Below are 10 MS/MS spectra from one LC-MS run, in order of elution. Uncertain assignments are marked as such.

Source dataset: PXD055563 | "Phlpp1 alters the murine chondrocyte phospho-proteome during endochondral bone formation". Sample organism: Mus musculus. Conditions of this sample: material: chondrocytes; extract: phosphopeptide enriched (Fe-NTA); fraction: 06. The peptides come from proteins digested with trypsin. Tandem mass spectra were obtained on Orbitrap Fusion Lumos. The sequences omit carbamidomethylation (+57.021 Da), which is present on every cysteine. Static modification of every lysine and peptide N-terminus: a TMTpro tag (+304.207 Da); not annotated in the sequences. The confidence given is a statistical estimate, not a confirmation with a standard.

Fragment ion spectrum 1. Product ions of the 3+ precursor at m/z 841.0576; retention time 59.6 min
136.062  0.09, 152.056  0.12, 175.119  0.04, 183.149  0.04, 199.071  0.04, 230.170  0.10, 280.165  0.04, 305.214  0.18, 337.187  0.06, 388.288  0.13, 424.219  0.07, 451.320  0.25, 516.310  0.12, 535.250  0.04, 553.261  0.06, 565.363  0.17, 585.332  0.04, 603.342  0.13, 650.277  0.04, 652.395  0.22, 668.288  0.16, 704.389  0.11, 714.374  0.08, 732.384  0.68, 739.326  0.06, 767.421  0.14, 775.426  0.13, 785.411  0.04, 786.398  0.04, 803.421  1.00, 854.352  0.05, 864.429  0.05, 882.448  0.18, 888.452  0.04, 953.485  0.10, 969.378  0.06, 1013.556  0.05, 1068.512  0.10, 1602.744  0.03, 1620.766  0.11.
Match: PNSEAPLS[Phospho]GSEDADDSNK, probability 60%; else PNSEAPLSGS[Phospho]EDADDSNK, probability 35%
The peaks do not settle the modification site.
Peak assignments, assuming the first:
136.062  0.09 = unassigned, 152.056  0.12 = unassigned, 175.119  0.04 = unassigned, 183.149  0.04 = unassigned, 199.071  0.04 = unassigned, 230.170  0.10 = unassigned, 280.165  0.04 = unassigned, 305.214  0.18 = cleaved tag, 337.187  0.06 = unassigned, 388.288  0.13 = unassigned, 424.219  0.07 = unassigned, 451.320  0.25 = y1, 516.310  0.12 = b2, 535.250  0.04 = unassigned, 553.261  0.06 = unassigned, 565.363  0.17 = y2, 585.332  0.04 = b3-H2O, 603.342  0.13 = b3, 650.277  0.04 = unassigned, 652.395  0.22 = y3, 668.288  0.16 = unassigned, 704.389  0.11 = a4, 714.374  0.08 = b4-H2O, 732.384  0.68 = b4, 739.326  0.06 = unassigned, 767.421  0.14 = y4, 775.426  0.13 = a5, 785.411  0.04 = b5-H2O, 786.398  0.04 = b5-NH3, 803.421  1.00 = b5, 854.352  0.05 = unassigned, 864.429  0.05 = unassigned, 882.448  0.18 = y5, 888.452  0.04 = unassigned, 953.485  0.10 = y6, 969.378  0.06 = unassigned, 1013.556  0.05 = b7, 1068.512  0.10 = y7, 1602.744  0.03 = unassigned, 1620.766  0.11 = y13-H3PO4.

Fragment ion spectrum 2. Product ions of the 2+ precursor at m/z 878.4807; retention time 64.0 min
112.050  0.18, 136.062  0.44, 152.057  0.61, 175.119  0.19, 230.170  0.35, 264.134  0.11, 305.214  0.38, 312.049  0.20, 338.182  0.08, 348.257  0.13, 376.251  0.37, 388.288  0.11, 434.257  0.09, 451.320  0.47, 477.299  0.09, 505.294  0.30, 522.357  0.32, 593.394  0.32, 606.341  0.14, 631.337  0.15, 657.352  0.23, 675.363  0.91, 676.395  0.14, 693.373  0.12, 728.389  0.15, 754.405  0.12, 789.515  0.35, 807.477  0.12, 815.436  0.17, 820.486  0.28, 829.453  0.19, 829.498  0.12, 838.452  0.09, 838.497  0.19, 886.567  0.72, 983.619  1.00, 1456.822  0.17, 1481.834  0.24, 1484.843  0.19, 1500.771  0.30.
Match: AETS[Phospho]PPPVAAK, probability 99%
Peak assignments:
112.050  0.18 = unassigned, 136.062  0.44 = unassigned, 152.057  0.61 = unassigned, 175.119  0.19 = unassigned, 230.170  0.35 = unassigned, 264.134  0.11 = unassigned, 305.214  0.38 = cleaved tag, 312.049  0.20 = unassigned, 338.182  0.08 = unassigned, 348.257  0.13 = a1, 376.251  0.37 = b1, 388.288  0.11 = unassigned, 434.257  0.09 = unassigned, 451.320  0.47 = y1, 477.299  0.09 = a2, 505.294  0.30 = b2, 522.357  0.32 = y2, 593.394  0.32 = y3, 606.341  0.14 = b3, 631.337  0.15 = unassigned, 657.352  0.23 = unassigned, 675.363  0.91 = b4-H3PO4, 676.395  0.14 = unassigned, 693.373  0.12 = unassigned, 728.389  0.15 = unassigned, 754.405  0.12 = unassigned, 789.515  0.35 = y5, 807.477  0.12 = unassigned, 815.436  0.17 = unassigned, 820.486  0.28 = unassigned, 829.453  0.19 = unassigned, 829.498  0.12 = prec-H3PO4++, 838.452  0.09 = unassigned, 838.497  0.19 = unassigned, 886.567  0.72 = y6, 983.619  1.00 = y7, 1456.822  0.17 = unassigned, 1481.834  0.24 = unassigned, 1484.843  0.19 = unassigned, 1500.771  0.30 = unassigned.

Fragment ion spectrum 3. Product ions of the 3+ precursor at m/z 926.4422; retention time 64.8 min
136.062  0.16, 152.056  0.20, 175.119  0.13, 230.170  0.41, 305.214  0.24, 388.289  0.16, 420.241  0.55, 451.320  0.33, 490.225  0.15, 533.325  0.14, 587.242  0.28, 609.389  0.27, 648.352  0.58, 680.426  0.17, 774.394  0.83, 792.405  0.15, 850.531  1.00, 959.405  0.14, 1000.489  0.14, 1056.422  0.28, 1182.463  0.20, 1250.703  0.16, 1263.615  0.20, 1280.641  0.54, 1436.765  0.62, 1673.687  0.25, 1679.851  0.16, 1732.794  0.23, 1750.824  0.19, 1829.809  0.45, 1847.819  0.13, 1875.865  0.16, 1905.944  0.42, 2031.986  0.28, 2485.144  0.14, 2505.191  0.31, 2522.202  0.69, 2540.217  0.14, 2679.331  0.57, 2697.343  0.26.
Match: DLDGS[Phospho]PEAGDGEERN[Deamidated]GLAGTK, probability 90%
Peak assignments:
136.062  0.16 = unassigned, 152.056  0.20 = unassigned, 175.119  0.13 = unassigned, 230.170  0.41 = unassigned, 305.214  0.24 = cleaved tag, 388.289  0.16 = unassigned, 420.241  0.55 = b1, 451.320  0.33 = y1, 490.225  0.15 = unassigned, 533.325  0.14 = b2, 587.242  0.28 = unassigned, 609.389  0.27 = y3, 648.352  0.58 = b3, 680.426  0.17 = y4, 774.394  0.83 = b5-H3PO4, 792.405  0.15 = unassigned, 850.531  1.00 = y6, 959.405  0.14 = unassigned, 1000.489  0.14 = b7-H3PO4, 1056.422  0.28 = unassigned, 1182.463  0.20 = unassigned, 1250.703  0.16 = y9, 1263.615  0.20 = unassigned, 1280.641  0.54 = unassigned, 1436.765  0.62 = y11, 1673.687  0.25 = unassigned, 1679.851  0.16 = y14, 1732.794  0.23 = unassigned, 1750.824  0.19 = unassigned, 1829.809  0.45 = b15-H3PO4, 1847.819  0.13 = unassigned, 1875.865  0.16 = unassigned, 1905.944  0.42 = y16, 2031.986  0.28 = y18-H3PO4, 2485.144  0.14 = unassigned, 2505.191  0.31 = unassigned, 2522.202  0.69 = unassigned, 2540.217  0.14 = unassigned, 2679.331  0.57 = unassigned, 2697.343  0.26 = unassigned.

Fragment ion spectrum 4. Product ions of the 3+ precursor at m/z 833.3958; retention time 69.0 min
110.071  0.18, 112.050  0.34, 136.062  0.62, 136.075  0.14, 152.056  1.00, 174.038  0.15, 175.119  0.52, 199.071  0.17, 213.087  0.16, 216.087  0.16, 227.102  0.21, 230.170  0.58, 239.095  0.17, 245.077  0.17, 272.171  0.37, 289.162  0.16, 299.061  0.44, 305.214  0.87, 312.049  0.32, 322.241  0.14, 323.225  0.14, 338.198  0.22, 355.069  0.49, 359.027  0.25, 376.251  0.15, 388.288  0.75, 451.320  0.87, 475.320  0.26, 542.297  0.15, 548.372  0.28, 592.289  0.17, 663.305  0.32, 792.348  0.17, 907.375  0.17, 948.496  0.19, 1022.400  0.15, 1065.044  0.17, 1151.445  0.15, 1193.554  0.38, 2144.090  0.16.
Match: AVTENELTPPQDETQTS[Phospho]PR selected as M+1, probability 15%; else AVTENELT[Phospho]PPQDETQTSPR selected as M+1, probability 10%; else AVTENELTPPQDET[Phospho]QTSPR selected as M+1, probability 5%
The peaks do not settle the modification site.
Peak assignments, assuming the first:
110.071  0.18 = unassigned, 112.050  0.34 = unassigned, 136.062  0.62 = unassigned, 136.075  0.14 = unassigned, 152.056  1.00 = unassigned, 174.038  0.15 = unassigned, 175.119  0.52 = y1, 199.071  0.17 = unassigned, 213.087  0.16 = unassigned, 216.087  0.16 = unassigned, 227.102  0.21 = unassigned, 230.170  0.58 = unassigned, 239.095  0.17 = unassigned, 245.077  0.17 = unassigned, 272.171  0.37 = y2, 289.162  0.16 = unassigned, 299.061  0.44 = unassigned, 305.214  0.87 = cleaved tag, 312.049  0.32 = unassigned, 322.241  0.14 = unassigned, 323.225  0.14 = unassigned, 338.198  0.22 = unassigned, 355.069  0.49 = unassigned, 359.027  0.25 = unassigned, 376.251  0.15 = b1, 388.288  0.75 = unassigned, 451.320  0.87 = unassigned, 475.320  0.26 = b2, 542.297  0.15 = unassigned, 548.372  0.28 = a3, 592.289  0.17 = unassigned, 663.305  0.32 = unassigned, 792.348  0.17 = unassigned, 907.375  0.17 = unassigned, 948.496  0.19 = b6, 1022.400  0.15 = unassigned, 1065.044  0.17 = unassigned, 1151.445  0.15 = unassigned, 1193.554  0.38 = unassigned, 2144.090  0.16 = unassigned.

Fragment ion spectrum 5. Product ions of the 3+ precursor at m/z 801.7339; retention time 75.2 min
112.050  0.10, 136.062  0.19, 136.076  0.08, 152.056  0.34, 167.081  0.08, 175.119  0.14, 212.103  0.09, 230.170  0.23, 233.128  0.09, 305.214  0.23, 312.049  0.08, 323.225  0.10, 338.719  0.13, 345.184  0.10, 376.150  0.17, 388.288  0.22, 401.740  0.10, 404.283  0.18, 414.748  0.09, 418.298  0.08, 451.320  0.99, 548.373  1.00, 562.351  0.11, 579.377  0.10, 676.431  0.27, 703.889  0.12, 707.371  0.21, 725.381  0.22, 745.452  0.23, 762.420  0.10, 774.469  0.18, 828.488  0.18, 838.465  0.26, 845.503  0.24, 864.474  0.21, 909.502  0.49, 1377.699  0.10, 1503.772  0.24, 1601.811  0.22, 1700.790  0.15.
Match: VM[Oxidation]SSLAPYNSSTS[Phospho]PQK selected as M+2, probability 60%; else VM[Oxidation]SSLAPY[Phospho]N[Deamidated]SSTSPQK selected as M+1, probability 15%
Peak assignments, assuming the first:
112.050  0.10 = unassigned, 136.062  0.19 = unassigned, 136.076  0.08 = imm Y, 152.056  0.34 = unassigned, 167.081  0.08 = unassigned, 175.119  0.14 = unassigned, 212.103  0.09 = unassigned, 230.170  0.23 = unassigned, 233.128  0.09 = unassigned, 305.214  0.23 = cleaved tag, 312.049  0.08 = unassigned, 323.225  0.10 = unassigned, 338.719  0.13 = y3++, 345.184  0.10 = unassigned, 376.150  0.17 = unassigned, 388.288  0.22 = unassigned, 401.740  0.10 = unassigned, 404.283  0.18 = b1, 414.748  0.09 = unassigned, 418.298  0.08 = unassigned, 451.320  0.99 = y1, 548.373  1.00 = unassigned, 562.351  0.11 = y2-NH3, 579.377  0.10 = y2, 676.431  0.27 = y3, 703.889  0.12 = unassigned, 707.371  0.21 = b4-H2O, 725.381  0.22 = b4, 745.452  0.23 = y4-H3PO4, 762.420  0.10 = unassigned, 774.469  0.18 = b5-CH4SO, 828.488  0.18 = unassigned, 838.465  0.26 = b5, 845.503  0.24 = b6-CH4SO, 864.474  0.21 = unassigned, 909.502  0.49 = b6, 1377.699  0.10 = unassigned, 1503.772  0.24 = unassigned, 1601.811  0.22 = unassigned, 1700.790  0.15 = unassigned.

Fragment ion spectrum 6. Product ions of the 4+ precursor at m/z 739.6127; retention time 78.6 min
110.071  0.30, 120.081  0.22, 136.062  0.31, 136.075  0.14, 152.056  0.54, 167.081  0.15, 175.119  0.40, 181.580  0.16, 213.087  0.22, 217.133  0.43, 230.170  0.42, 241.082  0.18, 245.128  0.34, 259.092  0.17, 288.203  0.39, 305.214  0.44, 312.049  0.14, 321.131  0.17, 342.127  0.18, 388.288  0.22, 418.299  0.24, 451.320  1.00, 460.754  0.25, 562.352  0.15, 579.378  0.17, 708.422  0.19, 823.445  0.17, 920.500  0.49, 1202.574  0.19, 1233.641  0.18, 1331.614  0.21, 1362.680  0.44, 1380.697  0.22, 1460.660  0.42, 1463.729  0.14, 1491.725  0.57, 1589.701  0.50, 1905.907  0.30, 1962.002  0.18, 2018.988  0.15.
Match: RSSIS[Phospho]GTEEEEVPFTPDEQK selected as M+2, probability 55%; else RSS[Phospho]ISGTEEEEVPFTPDEQK selected as M+2, probability 15%; else RSSISGT[Phospho]EEEEVPFTPDEQK selected as M+2, probability 15%; else RS[Phospho]SISGTEEEEVPFTPDEQK selected as M+2, probability 5%
The peaks do not settle the modification site.
Peak assignments, assuming the first:
110.071  0.30 = unassigned, 120.081  0.22 = imm F, 136.062  0.31 = unassigned, 136.075  0.14 = unassigned, 152.056  0.54 = unassigned, 167.081  0.15 = unassigned, 175.119  0.40 = unassigned, 181.580  0.16 = unassigned, 213.087  0.22 = internal-PD, 217.133  0.43 = internal-PF-CO, 230.170  0.42 = unassigned, 241.082  0.18 = internal-EE-H2O, 245.128  0.34 = internal-PF, 259.092  0.17 = internal-EE, 288.203  0.39 = unassigned, 305.214  0.44 = cleaved tag, 312.049  0.14 = unassigned, 321.131  0.17 = unassigned, 342.127  0.18 = internal-PDE, 388.288  0.22 = unassigned, 418.299  0.24 = unassigned, 451.320  1.00 = y1, 460.754  0.25 = y5++, 562.352  0.15 = y2-NH3, 579.378  0.17 = y2, 708.422  0.19 = y3, 823.445  0.17 = y4, 920.500  0.49 = y5, 1202.574  0.19 = b8, 1233.641  0.18 = b9-H3PO4, 1331.614  0.21 = b9, 1362.680  0.44 = b10-H3PO4, 1380.697  0.22 = unassigned, 1460.660  0.42 = b10, 1463.729  0.14 = unassigned, 1491.725  0.57 = b11-H3PO4, 1589.701  0.50 = b11, 1905.907  0.30 = unassigned, 1962.002  0.18 = unassigned, 2018.988  0.15 = unassigned.

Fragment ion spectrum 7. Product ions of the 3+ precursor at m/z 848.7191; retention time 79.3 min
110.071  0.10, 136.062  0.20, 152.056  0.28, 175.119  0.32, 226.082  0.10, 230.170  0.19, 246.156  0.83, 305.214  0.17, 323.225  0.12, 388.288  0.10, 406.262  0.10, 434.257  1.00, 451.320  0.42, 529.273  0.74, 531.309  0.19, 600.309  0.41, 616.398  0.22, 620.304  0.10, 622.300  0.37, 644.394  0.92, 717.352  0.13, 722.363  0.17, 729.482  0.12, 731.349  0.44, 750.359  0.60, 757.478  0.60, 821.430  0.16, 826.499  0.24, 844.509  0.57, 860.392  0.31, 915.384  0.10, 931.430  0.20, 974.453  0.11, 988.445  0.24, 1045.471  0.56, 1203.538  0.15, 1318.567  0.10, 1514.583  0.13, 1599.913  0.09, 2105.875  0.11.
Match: EPLLSSS[Phospho]ENGTGGAEMAPADAR, probability 45%; else EPLLSS[Phospho]SENGTGGAEMAPADAR, probability 40%
The peaks do not settle the modification site.
Peak assignments, assuming the first:
110.071  0.10 = unassigned, 136.062  0.20 = unassigned, 152.056  0.28 = unassigned, 175.119  0.32 = y1, 226.082  0.10 = unassigned, 230.170  0.19 = unassigned, 246.156  0.83 = y2, 305.214  0.17 = cleaved tag, 323.225  0.12 = unassigned, 388.288  0.10 = unassigned, 406.262  0.10 = a1, 434.257  1.00 = b1, 451.320  0.42 = unassigned, 529.273  0.74 = y5, 531.309  0.19 = b2, 600.309  0.41 = y6, 616.398  0.22 = a3, 620.304  0.10 = unassigned, 622.300  0.37 = unassigned, 644.394  0.92 = b3, 717.352  0.13 = unassigned, 722.363  0.17 = unassigned, 729.482  0.12 = a4, 731.349  0.44 = y7, 750.359  0.60 = unassigned, 757.478  0.60 = b4, 821.430  0.16 = unassigned, 826.499  0.24 = b5-H2O, 844.509  0.57 = b5, 860.392  0.31 = y8, 915.384  0.10 = unassigned, 931.430  0.20 = y9, 974.453  0.11 = unassigned, 988.445  0.24 = y10, 1045.471  0.56 = y11, 1203.538  0.15 = y13, 1318.567  0.10 = unassigned, 1514.583  0.13 = unassigned, 1599.913  0.09 = unassigned, 2105.875  0.11 = unassigned.

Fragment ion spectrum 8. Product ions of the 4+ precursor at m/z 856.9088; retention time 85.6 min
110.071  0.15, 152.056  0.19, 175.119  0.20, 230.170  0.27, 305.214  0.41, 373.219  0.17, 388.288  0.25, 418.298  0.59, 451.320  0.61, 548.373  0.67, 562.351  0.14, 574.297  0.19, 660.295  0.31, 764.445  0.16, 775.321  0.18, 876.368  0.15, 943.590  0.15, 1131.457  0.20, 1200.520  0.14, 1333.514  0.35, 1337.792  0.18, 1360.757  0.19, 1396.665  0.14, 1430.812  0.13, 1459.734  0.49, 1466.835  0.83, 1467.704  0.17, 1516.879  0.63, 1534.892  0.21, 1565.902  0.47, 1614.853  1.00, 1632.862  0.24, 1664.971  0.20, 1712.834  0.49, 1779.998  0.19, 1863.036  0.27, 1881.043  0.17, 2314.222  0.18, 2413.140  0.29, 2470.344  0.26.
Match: LPSSTDKEVVDTLS[Phospho]N[Deamidated]GSETDGDDTPR, probability 90%
Peak assignments:
110.071  0.15 = unassigned, 152.056  0.19 = unassigned, 175.119  0.20 = y1, 230.170  0.27 = unassigned, 305.214  0.41 = cleaved tag, 373.219  0.17 = y3, 388.288  0.25 = unassigned, 418.298  0.59 = b1, 451.320  0.61 = unassigned, 548.373  0.67 = unassigned, 562.351  0.14 = unassigned, 574.297  0.19 = unassigned, 660.295  0.31 = y6, 764.445  0.16 = unassigned, 775.321  0.18 = y7, 876.368  0.15 = y8, 943.590  0.15 = unassigned, 1131.457  0.20 = y11-H2O, 1200.520  0.14 = unassigned, 1333.514  0.35 = y13-H3PO4, 1337.792  0.18 = b7, 1360.757  0.19 = unassigned, 1396.665  0.14 = unassigned, 1430.812  0.13 = unassigned, 1459.734  0.49 = unassigned, 1466.835  0.83 = b8, 1467.704  0.17 = unassigned, 1516.879  0.63 = unassigned, 1534.892  0.21 = unassigned, 1565.902  0.47 = b9, 1614.853  1.00 = unassigned, 1632.862  0.24 = unassigned, 1664.971  0.20 = b10, 1712.834  0.49 = unassigned, 1779.998  0.19 = b11, 1863.036  0.27 = b12-H2O, 1881.043  0.17 = b12, 2314.222  0.18 = unassigned, 2413.140  0.29 = unassigned, 2470.344  0.26 = unassigned.

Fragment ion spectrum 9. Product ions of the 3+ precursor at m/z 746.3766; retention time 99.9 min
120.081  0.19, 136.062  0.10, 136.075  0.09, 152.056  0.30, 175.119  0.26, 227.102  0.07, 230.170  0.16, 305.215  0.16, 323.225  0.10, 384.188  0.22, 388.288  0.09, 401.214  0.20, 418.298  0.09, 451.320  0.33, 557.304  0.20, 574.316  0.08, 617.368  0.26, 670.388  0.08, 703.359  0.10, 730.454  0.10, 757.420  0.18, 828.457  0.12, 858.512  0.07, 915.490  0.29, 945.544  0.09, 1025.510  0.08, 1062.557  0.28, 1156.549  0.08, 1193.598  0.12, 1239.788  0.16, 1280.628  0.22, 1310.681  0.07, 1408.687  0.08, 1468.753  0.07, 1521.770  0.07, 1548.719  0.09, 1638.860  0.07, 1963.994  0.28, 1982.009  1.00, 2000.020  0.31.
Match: RSS[Phospho]LQSMFSASLGVPER selected as M+1, probability 55%; else RS[Phospho]SLQSMFSASLGVPER selected as M+1, probability 40%
The peaks do not settle the modification site.
Peak assignments, assuming the first:
120.081  0.19 = imm F, 136.062  0.10 = unassigned, 136.075  0.09 = unassigned, 152.056  0.30 = unassigned, 175.119  0.26 = y1, 227.102  0.07 = internal-PE, 230.170  0.16 = unassigned, 305.215  0.16 = cleaved tag, 323.225  0.10 = unassigned, 384.188  0.22 = y3-NH3, 388.288  0.09 = unassigned, 401.214  0.20 = y3, 418.298  0.09 = unassigned, 451.320  0.33 = unassigned, 557.304  0.20 = y5, 574.316  0.08 = unassigned, 617.368  0.26 = b3-H3PO4, 670.388  0.08 = y6, 703.359  0.10 = unassigned, 730.454  0.10 = b4-H3PO4, 757.420  0.18 = y7, 828.457  0.12 = y8, 858.512  0.07 = b5-H3PO4, 915.490  0.29 = y9, 945.544  0.09 = b6-H3PO4, 1025.510  0.08 = b6-H2O, 1062.557  0.28 = y10, 1156.549  0.08 = b7-H2O, 1193.598  0.12 = y11, 1239.788  0.16 = unassigned, 1280.628  0.22 = y12, 1310.681  0.07 = b9-H3PO4, 1408.687  0.08 = unassigned, 1468.753  0.07 = b11-H3PO4, 1521.770  0.07 = y14, 1548.719  0.09 = b11-H2O, 1638.860  0.07 = b13-H3PO4, 1963.994  0.28 = unassigned, 1982.009  1.00 = unassigned, 2000.020  0.31 = unassigned.

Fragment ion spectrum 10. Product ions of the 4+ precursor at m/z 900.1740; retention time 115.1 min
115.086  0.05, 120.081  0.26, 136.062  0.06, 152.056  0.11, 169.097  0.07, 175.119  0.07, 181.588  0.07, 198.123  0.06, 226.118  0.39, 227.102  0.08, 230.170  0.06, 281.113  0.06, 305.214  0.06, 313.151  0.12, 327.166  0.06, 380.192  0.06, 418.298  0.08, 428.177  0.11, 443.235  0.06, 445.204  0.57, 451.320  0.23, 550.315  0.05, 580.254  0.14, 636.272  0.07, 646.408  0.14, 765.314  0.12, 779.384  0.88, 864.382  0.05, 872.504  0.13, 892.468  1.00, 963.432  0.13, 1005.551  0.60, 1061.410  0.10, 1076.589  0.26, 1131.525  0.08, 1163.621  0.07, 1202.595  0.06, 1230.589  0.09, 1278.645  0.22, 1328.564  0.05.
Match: SSANDLLASDIFASEPPGQMS[Phospho]PTGQPAVPQSN, probability 70%; else SSANDLLASDIFAS[Phospho]EPPGQMSPTGQPAVPQSN, probability 10%; else SSANDLLASDIFASEPPGQMSPT[Phospho]GQPAVPQSN, probability 5%
The peaks do not settle the modification site.
Peak assignments, assuming the first:
115.086  0.05 = unassigned, 120.081  0.26 = imm F, 136.062  0.06 = unassigned, 152.056  0.11 = unassigned, 169.097  0.07 = internal-PA, 175.119  0.07 = unassigned, 181.588  0.07 = unassigned, 198.123  0.06 = internal-QP-CO, 226.118  0.39 = internal-QP, 227.102  0.08 = internal-EP, 230.170  0.06 = unassigned, 281.113  0.06 = unassigned, 305.214  0.06 = cleaved tag, 313.151  0.12 = internal-PQS, 327.166  0.06 = unassigned, 380.192  0.06 = internal-PPGQ, 418.298  0.08 = unassigned, 428.177  0.11 = y4-NH3, 443.235  0.06 = unassigned, 445.204  0.57 = y4, 451.320  0.23 = unassigned, 550.315  0.05 = b3, 580.254  0.14 = unassigned, 636.272  0.07 = unassigned, 646.408  0.14 = unassigned, 765.314  0.12 = unassigned, 779.384  0.88 = b5, 864.382  0.05 = unassigned, 872.504  0.13 = unassigned, 892.468  1.00 = b6, 963.432  0.13 = unassigned, 1005.551  0.60 = b7, 1061.410  0.10 = unassigned, 1076.589  0.26 = b8, 1131.525  0.08 = unassigned, 1163.621  0.07 = b9, 1202.595  0.06 = unassigned, 1230.589  0.09 = unassigned, 1278.645  0.22 = b10, 1328.564  0.05 = unassigned.